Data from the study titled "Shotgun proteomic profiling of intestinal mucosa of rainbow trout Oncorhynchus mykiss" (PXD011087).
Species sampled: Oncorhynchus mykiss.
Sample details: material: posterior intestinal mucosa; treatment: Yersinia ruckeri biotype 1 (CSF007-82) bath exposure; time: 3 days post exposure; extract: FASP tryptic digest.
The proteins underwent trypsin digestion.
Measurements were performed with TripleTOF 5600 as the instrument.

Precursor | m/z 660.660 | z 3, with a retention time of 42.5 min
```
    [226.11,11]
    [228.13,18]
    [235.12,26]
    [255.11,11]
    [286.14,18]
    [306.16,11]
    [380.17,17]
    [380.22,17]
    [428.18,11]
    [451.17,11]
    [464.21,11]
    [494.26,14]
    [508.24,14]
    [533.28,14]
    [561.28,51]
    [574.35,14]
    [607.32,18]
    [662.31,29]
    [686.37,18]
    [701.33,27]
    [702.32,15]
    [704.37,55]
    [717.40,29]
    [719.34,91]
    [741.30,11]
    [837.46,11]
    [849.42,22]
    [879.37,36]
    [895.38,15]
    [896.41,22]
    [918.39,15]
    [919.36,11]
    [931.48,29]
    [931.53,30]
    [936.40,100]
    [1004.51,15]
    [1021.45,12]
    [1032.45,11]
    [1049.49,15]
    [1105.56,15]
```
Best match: VQPHALAVDLGC(cam)GTGQNSR - 99%
PTMs: carbamidomethylation on C12
Calculated monoisotopic mass: 1978.9643 Da
Intensity explained: 56%
Cleavages seen: 9 of 18
Neutral mass: 1978.958 Da
Order taken from the database: V1-Q2, P3-A5, L6-A7, V8-D9, G15-R19
Annotation:
936.40 y9
719.34 y7
561.28 y5
879.37 y8
717.40 b7
662.31 y6
701.33 y7-H2O
235.12 internal-PH
286.14 internal-AVD
228.13 b2
1049.49 y10
702.32 y7-NH3
918.39 y9-H2O
533.28 b5
919.36 y9-NH3
1032.45 y10-NH3
306.16 internal-PHA